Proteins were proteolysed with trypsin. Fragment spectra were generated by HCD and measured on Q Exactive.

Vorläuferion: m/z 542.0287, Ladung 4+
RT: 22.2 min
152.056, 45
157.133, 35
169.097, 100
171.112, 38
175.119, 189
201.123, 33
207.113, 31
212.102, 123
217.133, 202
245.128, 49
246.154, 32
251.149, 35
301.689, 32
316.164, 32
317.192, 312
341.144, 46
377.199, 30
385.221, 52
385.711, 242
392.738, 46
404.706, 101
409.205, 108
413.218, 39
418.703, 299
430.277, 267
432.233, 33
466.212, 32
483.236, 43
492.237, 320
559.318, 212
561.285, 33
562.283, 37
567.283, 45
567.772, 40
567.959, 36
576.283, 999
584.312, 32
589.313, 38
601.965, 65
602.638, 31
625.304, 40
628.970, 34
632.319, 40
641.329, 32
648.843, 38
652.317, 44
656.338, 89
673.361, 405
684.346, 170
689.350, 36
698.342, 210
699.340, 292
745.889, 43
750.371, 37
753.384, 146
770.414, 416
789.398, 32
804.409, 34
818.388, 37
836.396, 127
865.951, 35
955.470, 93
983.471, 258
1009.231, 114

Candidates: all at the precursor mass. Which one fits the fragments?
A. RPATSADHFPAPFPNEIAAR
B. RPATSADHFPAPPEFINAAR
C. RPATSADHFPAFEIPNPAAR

RPATSADHFPAPFPNEIAAR, candidate A. Per candidate, the matched b and y ions number 16 for A, 10 for B and 10 for C.

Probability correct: 0.99
Peak annotations: [(169.097, "int PA"), (175.119, "y1"), (212.102, "int PN"), (217.133, "int FP-CO"), (245.128, "int FP"), (246.154, "y2"), (316.164, "int FPA"), (317.192, "y3"), (341.144, "int PNE"), (377.199, "y7-NH3(2+)"), (385.711, "y7(2+)"), (413.218, "int FPAP"), (418.703, "b8(2+)"), (430.277, "y4"), (483.236, "b9-H2O(2+)"), (492.237, "b9(2+)"), (559.318, "y5"), (567.283, "b6-NH3"), (567.772, "b11-NH3(2+)"), (576.283, "b11(2+)"), (584.312, "b6"), (656.338, "y6-NH3"), (673.361, "y6"), (698.342, "b13(2+)"), (699.340, "b7"), (753.384, "y7-NH3"), (770.414, "y7"), (818.388, "b8-H2O"), (836.396, "b8"), (955.470, "a9"), (983.471, "b9")]